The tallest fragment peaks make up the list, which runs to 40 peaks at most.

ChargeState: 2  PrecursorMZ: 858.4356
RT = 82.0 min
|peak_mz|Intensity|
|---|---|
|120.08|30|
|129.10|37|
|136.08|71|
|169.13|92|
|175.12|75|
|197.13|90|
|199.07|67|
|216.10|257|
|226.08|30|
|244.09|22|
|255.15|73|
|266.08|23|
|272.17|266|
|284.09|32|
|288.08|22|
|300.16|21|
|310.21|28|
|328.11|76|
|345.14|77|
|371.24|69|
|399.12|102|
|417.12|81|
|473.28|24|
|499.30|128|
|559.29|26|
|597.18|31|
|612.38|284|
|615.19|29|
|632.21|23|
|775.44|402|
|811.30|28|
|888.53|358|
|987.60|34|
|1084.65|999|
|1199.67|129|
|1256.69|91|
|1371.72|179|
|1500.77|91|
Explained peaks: Y immonium at 136.08, int PV-CO at 169.13, y1 at 175.12, int PV at 197.13, b2-NH3 at 199.07, b2 at 216.10, int NE-H2O at 226.08, int NE at 244.09, y2-NH3 at 255.15, y2 at 272.17, int N[+0.9840]GD at 288.08, int PVL at 310.21, b3-NH3 at 328.11, b3 at 345.14, y3 at 371.24, int EN[+0.9840]GD at 417.12, int PVLY at 473.28, y4 at 499.30, y5 at 612.38, b6-NH3 at 615.19, b6 at 632.21, y6 at 775.44, b8-NH3 at 811.30, y7 at 888.53, y8 at 987.60, y9 at 1084.65, y10 at 1199.67, y11 at 1256.69, y12 at 1371.72, y13 at 1500.77
Suggested sequence: TNEN[+0.9840]GDPVLYIQVPR 99%
PTMs: deamidation on N4
Mass error: +2.3 ppm
Cleavages seen: 13 of 14
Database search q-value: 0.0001
Organism: Streptococcus mutans
Measured neutral mass: 1714.857 Da

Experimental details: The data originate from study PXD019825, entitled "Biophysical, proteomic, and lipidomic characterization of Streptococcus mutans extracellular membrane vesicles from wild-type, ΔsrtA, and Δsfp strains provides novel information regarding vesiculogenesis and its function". Sampled organism(s): Streptococcus mutans serotype C. Recorded for this sample: material: cytoplasmic membrane; medium: Terleckyj defined medium; genotype: srtA deletion. Cleavage enzyme: trypsin. MS/MS acquired on Q Exactive HF.